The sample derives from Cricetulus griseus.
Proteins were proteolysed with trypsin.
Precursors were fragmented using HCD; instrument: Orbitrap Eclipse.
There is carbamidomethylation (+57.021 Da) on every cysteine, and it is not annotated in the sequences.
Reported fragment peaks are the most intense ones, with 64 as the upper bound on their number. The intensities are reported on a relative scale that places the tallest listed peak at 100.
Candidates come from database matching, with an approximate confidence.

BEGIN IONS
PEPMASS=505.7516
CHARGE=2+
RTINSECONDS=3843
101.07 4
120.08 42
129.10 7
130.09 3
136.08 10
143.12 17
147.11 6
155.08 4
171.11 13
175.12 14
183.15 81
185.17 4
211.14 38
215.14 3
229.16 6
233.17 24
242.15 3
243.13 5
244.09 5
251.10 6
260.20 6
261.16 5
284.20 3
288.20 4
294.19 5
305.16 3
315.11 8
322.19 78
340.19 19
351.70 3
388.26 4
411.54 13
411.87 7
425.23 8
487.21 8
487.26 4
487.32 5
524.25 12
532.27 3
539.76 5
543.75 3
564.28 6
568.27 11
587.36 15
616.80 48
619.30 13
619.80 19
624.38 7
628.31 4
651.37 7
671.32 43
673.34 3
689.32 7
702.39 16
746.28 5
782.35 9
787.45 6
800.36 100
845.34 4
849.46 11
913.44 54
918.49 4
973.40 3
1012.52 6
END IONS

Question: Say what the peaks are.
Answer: 175.12 y1 +R; 322.19 y2 +F; 524.25 y4 +SD; 671.32 y5 +F; 800.36 y6 +E; 913.44 y7 +L; 211.14 b2 +PL; 340.19 b3 +E; 487.26 b4 +F; 689.32 b6 +SD; 305.16 y2-NH3; 782.35 y6-H2O; 183.15 a2; 215.14 internal LE-CO; 243.13 internal LE; 120.08 imm(F)

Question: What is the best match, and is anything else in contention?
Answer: PLEFSDFR
P(correct): 0.99

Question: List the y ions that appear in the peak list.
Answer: y1, y2, y4, y5, y6 and y7.

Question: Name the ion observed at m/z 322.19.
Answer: At m/z 322.19 the ion is y2, which denotes the last 2 residues (FR), charge 1+.

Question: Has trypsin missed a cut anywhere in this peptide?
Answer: None.